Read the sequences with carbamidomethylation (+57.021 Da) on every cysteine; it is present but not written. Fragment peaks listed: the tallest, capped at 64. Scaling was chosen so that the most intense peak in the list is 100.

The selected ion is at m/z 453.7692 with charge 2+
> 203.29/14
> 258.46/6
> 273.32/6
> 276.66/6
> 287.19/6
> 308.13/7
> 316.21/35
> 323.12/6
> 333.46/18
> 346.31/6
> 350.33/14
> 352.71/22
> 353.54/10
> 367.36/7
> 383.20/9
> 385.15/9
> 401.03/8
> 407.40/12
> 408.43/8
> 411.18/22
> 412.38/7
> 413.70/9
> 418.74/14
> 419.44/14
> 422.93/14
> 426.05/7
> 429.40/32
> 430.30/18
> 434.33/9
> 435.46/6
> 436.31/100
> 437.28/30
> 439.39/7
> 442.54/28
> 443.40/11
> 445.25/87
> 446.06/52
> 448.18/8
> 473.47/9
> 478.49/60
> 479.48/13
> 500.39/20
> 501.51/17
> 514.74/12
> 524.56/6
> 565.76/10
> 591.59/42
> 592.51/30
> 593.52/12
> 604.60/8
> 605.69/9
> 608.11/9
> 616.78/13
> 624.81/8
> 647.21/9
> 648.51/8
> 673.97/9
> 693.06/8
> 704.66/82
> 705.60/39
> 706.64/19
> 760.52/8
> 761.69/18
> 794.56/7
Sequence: SDLLAFLK, probability 0.99
Modifications: none
Calculated monoisotopic mass: 905.5222 Da
Precursor mass error: +1.8 ppm
Bonds covered: 5 of 7
Observed mass: 905.524 Da
Assigned peaks: b2 = 203.29 | b3 = 316.21 | y3 = 407.40 | b4 = 429.40 | prec-H2O++ = 445.25 | y4 = 478.49 | y4 isotope = 479.48 | b5 = 500.39 | y5 = 591.59 | y6 = 704.66 | y6 isotope = 705.60 | b7 = 760.52

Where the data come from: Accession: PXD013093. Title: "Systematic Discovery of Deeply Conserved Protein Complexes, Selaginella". This one is from Selaginella moellendorffii. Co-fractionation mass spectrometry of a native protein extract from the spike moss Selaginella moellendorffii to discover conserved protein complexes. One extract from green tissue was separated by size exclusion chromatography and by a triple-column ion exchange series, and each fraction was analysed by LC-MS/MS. Sample conditions: run type: fraction series; material: green tissue; extract: native protein extract, size exclusion chromatography; fraction: SEC fraction 30. Proteins were proteolysed with trypsin. Run on Orbitrap Fusion Lumos. Fragment masses are of low resolution, good to about 0.5 m/z.